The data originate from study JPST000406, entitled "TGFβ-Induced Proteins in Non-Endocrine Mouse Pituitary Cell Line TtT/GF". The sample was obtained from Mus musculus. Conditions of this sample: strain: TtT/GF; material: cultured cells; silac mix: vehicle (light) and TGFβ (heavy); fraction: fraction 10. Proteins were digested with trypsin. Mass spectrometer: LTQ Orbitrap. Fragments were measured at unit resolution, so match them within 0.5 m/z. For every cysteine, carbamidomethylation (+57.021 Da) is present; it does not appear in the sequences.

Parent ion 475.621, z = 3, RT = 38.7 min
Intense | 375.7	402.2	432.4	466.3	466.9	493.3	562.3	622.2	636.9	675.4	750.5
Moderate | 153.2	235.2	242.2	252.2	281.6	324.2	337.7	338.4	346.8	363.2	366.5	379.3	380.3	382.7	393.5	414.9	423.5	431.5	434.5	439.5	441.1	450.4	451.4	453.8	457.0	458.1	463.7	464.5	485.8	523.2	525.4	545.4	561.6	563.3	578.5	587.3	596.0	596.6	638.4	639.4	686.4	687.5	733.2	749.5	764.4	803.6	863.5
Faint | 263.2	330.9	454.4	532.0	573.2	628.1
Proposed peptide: K[+6.0201]VEAQLQELQVK[+6.0201] [very strong]
Formula: C50[13C]12H109N17O20
Matched intensity: 61%
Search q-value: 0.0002
Protein match: Myosin-9 (Myh9, Q8VDD5)
Neutral mass: 1423.841 Da
Order taken from the database: K1-E3, A4-Q5
Marked peaks: 153.2 is y1, 235.2 is y2-17, 252.2 is y2, 281.6 is b5^2, 338.4 is b6^2, 363.2 is b3, 375.7 is y6^2, 380.3 is y3, 402.2 is b7^2, 432.4 is y7^2, 466.9 is b8^2, 493.3 is y4, 532.0 is y9^2, 545.4 is b5-17, 562.3 is b5, 563.3 is b5 isotope, 587.3 is b10^2 or y10-18^2, 622.2 is y5, 636.9 is b11^2, 675.4 is b6, 750.5 is y6, 803.6 is b7, 863.5 is y7